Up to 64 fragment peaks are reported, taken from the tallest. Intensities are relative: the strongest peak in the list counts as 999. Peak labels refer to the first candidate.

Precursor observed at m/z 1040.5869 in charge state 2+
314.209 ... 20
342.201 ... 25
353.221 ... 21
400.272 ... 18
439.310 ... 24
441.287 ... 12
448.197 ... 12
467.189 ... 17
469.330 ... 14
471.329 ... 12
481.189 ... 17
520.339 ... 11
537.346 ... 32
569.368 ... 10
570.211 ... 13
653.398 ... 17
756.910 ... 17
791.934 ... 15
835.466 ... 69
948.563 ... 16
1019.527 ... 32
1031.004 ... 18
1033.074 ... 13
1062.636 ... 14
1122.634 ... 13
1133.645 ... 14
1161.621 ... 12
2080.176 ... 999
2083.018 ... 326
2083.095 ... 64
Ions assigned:
ion	m/z
y15++	791.934
b3 +VIT	314.209
b6 +ALA	569.368
b8 +EH	835.466
b9 +L	948.563
precursor	2080.176
First choice: VITALAEHLLSTGLSQASLR 90%
Precursor mass error: -4.6 ppm
Explained intensity: 60%
Source protein: TetR-family transcriptional regulator (CCNA_02969, A0A0H3CDK4)
Protein positions: 11-30
Taxon: Caulobacter vibrioides
Observed mass: 2079.159 Da
Order taken from the database: V1-T3, A4-L5, E7-H8, L10-R20

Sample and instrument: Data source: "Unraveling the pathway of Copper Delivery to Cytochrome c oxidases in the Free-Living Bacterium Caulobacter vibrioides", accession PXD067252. Taxon: Caulobacter vibrioides NA1000. Recorded for this sample: strain: NA1000; material: whole cells. Proteolytic enzyme: trypsin. Measured on timsTOF Pro.